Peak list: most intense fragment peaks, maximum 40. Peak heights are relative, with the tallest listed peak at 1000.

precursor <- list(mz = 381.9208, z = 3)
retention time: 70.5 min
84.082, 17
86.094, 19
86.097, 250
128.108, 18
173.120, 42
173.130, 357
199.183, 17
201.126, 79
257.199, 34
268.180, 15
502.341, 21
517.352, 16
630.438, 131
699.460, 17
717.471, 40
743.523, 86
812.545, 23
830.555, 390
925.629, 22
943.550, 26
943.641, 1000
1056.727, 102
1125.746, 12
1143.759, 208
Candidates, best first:
#1 SLISIKRLTL (0.99)
Chemical formula: C52H98N14O14; Precursor error: +1.6 ppm; Matched intensity: 91%; Cleavages seen: 6 of 9; From protein: U5 small nuclear ribonucleoprotein 200 kDa helicase (SNRNP200, O75643); Protein's organism: Homo sapiens; Measured neutral mass: 1142.741 Da; Order taken from the database: R7-L10
Explained peaks: 943.641 [y8]; 830.555 [y7]; 173.130 [a2]; 86.097 [immonium L/I]; 1143.759 [p]; 630.438 [y5]; 1056.727 [y9]; 743.523 [y6]; 201.126 [b2]; 812.545 [y7-H2O]; 925.629 [y8-H2O]; 502.341 [y4]; 84.082 [immonium K-NH3]

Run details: This one is from Homo sapiens. Experimental condition: run type: fraction series; strain: SK-N-MC expressing HLA-A*02:01; material: cells; health: Ewing sarcoma; treatment: untreated; extract: HLA class I peptides (bb7.2 immunoprecipitation); fraction: 10. Measurement was carried out with no protease digestion. The instrument was Orbitrap Fusion.